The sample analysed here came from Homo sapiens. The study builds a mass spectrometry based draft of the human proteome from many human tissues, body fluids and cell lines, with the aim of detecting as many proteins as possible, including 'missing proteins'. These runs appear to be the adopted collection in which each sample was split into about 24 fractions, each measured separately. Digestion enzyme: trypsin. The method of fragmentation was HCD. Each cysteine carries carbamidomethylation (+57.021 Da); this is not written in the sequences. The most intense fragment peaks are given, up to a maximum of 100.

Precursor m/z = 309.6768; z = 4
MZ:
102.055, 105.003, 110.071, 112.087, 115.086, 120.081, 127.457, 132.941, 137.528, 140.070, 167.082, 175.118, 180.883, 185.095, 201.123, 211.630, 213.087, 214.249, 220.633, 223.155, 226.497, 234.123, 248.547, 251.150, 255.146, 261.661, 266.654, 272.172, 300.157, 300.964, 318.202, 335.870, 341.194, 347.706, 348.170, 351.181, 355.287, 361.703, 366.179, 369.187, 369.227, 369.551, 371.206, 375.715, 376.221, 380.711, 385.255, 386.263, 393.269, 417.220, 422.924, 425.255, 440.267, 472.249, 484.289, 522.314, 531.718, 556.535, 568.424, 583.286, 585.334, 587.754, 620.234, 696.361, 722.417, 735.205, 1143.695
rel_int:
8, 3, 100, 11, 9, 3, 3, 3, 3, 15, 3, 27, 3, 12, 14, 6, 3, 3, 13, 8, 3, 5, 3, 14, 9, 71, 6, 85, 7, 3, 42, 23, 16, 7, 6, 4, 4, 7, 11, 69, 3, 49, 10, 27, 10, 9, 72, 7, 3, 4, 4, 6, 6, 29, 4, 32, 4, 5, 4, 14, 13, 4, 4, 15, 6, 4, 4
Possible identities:
* ETRVDLHLPR (almost certain, 99%)
PTMs: none
Formula: C53H90N18O16
Calculated mass: 1234.6782 Da
Precursor error: -0.1 ppm
Bond coverage: 9 of 9
Source protein: Serpin B3 (SERPINB3, P29508)
Protein positions: 277-286
Species: Homo sapiens
Observed mass: 1234.678 Da
Fragment matches: 110.071 [imm H], 272.172 [y2], 385.255 [y3], 261.661 [y4^2+], 369.187 [b3-H2O], 369.551 [y9^3+], 318.202 [y5^2+], 522.314 [y4], 472.249 [int(TRVD)], 375.715 [y6^2+], 175.118 [y1], 335.870 [y8^3+], 696.361 [b6-H2O], 251.150 [int(LH)], 583.286 [b5-H2O], 185.095 [b3-H2O^2+], 112.087 [imm R-NH3], 366.179 [int(DLH)], 371.206 [int(RVD)], 255.146 [y2-NH3], 223.155 [int(LH-CO)], 102.055 [a1], 425.255 [y7^2+], 484.289 [int(RVDL)], 417.220 [b7-H2O^2+], 213.087 [b2-H2O]